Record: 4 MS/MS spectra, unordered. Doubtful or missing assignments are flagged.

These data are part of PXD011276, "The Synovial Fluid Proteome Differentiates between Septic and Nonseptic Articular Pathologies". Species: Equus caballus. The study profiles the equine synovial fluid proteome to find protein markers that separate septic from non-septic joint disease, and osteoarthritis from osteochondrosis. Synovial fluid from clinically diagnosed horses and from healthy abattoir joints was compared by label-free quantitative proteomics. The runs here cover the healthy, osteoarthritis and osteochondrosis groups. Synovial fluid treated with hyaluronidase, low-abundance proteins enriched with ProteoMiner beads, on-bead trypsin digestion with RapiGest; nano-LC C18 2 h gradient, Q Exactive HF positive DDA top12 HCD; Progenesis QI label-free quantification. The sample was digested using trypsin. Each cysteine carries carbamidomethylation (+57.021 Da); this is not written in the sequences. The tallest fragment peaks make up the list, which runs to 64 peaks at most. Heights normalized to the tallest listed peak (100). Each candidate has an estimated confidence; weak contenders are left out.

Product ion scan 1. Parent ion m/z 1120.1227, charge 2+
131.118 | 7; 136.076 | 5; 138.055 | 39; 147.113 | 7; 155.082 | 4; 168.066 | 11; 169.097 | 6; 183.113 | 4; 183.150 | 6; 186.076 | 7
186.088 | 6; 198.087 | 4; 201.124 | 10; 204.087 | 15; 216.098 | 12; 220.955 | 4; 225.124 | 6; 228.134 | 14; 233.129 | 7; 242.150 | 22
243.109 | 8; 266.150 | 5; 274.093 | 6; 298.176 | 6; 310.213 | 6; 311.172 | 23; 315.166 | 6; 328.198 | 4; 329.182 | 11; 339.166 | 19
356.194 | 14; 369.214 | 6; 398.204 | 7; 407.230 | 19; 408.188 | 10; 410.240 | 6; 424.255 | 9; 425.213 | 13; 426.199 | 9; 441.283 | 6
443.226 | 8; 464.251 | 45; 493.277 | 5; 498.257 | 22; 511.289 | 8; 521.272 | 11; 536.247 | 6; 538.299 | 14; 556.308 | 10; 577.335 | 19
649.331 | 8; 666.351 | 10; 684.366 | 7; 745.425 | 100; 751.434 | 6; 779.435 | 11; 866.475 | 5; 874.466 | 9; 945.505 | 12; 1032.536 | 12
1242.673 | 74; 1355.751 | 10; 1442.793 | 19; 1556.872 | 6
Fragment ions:
ion	m/z
imm. Y	136.076
y1	147.113
internal GP	155.082
internal PA	169.097
internal LS-18	183.113
internal QG	186.088
internal SQ-18	198.087
internal LS	201.124
internal SQ	216.098
b2-17	225.124
internal GGL	228.134
b2	242.150
internal QGG	243.109
internal SLP	298.176
internal LSQ-18	311.172
internal GGLS	315.166
a4	328.198
internal LSQ	329.182
b4-17	339.166
b4	356.194
internal PLSA	369.214
y3	407.230
y4	464.251
internal PLSAE	498.257
b6-18	538.299
b6	556.308
y5	577.335
b7	684.366
y7	745.425
b8-18	779.435
b9-18	866.475
y8	874.466
y9	945.505
y10	1032.536
y12	1242.673
y13	1355.751
y14	1442.793
Call: LQGGLSQLSLPLSAEPALGPYK 0.80; LQGGSLQLSLPLSAEPALGPYK 0.20
Two adjacent residues could be the other way round.
Measured neutral mass: 2238.231 Da

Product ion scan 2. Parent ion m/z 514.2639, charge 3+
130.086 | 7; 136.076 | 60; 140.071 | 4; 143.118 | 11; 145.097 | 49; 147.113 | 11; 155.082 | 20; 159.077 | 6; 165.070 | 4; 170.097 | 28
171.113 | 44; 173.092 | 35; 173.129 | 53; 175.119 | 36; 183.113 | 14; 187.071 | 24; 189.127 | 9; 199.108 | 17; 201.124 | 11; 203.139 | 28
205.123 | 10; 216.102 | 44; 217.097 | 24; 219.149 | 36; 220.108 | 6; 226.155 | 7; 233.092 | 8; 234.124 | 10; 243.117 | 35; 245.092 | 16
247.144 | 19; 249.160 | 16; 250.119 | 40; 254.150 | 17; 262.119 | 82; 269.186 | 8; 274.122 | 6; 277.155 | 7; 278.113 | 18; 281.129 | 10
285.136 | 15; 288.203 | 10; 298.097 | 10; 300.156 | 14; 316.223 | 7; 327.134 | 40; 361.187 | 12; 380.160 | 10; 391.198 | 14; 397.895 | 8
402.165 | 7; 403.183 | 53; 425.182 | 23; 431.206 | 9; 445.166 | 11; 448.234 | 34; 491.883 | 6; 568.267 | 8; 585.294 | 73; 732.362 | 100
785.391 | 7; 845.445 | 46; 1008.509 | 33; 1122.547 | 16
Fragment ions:
ion	m/z
imm. Y	136.076
a2	145.097
b2-18	155.082
b2	173.092
y1	175.119
b3-18	254.150
y2	288.203
internal VFN	361.187
internal NYL	391.198
internal FNY	425.182
y3-17	431.206
internal FHC	445.166
y3	448.234
y4-17	568.267
y4	585.294
y5	732.362
y6	845.445
y7	1008.509
y8	1122.547
Call: ATVFNYLFHCIR 0.99
Monoisotopic mass: 1539.7657 Da | Error: +2.7 ppm | Share of listed intensity explained: 42% | Measured neutral mass: 1539.770 Da

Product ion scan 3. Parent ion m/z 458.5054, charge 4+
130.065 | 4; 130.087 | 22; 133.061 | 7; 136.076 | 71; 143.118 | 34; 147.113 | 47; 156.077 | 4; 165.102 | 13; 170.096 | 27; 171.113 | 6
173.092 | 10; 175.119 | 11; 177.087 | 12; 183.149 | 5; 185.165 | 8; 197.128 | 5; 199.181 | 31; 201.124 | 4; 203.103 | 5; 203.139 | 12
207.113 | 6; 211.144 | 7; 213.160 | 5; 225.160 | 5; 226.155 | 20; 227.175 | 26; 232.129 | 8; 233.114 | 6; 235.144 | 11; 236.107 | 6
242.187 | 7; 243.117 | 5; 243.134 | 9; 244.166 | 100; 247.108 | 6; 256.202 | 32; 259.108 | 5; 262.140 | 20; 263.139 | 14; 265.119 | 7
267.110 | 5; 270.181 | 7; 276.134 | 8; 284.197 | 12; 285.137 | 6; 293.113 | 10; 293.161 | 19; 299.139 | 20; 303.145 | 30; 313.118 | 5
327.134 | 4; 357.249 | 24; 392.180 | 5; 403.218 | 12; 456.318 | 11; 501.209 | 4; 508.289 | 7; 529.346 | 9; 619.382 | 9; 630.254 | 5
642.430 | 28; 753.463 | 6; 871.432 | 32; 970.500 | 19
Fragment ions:
ion	m/z
y1-17	130.087
imm. Y	136.076
y1	147.113
b2-17	225.160
y2-18	226.155
b2	242.187
y2	244.166
y3	357.249
internal EYV	392.180
y4	456.318
internal EHSF	501.209
b4	508.289
y5	619.382
b7	871.432
b8	970.500
Call: KIEHSFEVIEYVLPK 0.99
Monoisotopic mass: 1829.9927 Da | Error: -0.1 ppm | Share of listed intensity explained: 41% | Measured neutral mass: 1829.992 Da

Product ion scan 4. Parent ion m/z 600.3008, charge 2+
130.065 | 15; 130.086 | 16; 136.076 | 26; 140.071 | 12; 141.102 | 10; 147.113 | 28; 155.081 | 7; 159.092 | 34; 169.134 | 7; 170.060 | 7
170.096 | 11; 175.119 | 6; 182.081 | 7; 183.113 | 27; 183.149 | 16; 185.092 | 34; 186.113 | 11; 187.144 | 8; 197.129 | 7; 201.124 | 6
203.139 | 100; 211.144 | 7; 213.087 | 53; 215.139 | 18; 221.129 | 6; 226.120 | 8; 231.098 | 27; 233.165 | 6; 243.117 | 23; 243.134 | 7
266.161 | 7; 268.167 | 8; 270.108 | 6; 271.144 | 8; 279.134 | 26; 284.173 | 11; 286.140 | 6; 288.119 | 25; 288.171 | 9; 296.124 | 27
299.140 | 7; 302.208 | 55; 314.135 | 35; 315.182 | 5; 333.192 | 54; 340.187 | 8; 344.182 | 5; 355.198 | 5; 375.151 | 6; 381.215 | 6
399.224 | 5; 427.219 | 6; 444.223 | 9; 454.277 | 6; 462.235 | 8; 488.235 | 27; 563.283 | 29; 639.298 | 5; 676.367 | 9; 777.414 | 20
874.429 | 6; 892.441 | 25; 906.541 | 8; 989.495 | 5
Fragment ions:
ion	m/z
y1-17	130.086
y1	147.113
imm. W	159.092
a2	183.113
internal PDT-18	296.124
internal PDT	314.135
y2-18	315.182
y2	333.192
internal ITE	344.182
internal PDTI	427.219
y3-18	444.223
y3	462.235
y4	563.283
y5	676.367
y6	777.414
y7-18	874.429
y7	892.441
y8	989.495
Call: (-17.03)-QVPDTITEWK 0.99
Monoisotopic mass: 1198.5870 Da | Error: +0.0 ppm | Share of listed intensity explained: 34% | Measured neutral mass: 1198.587 Da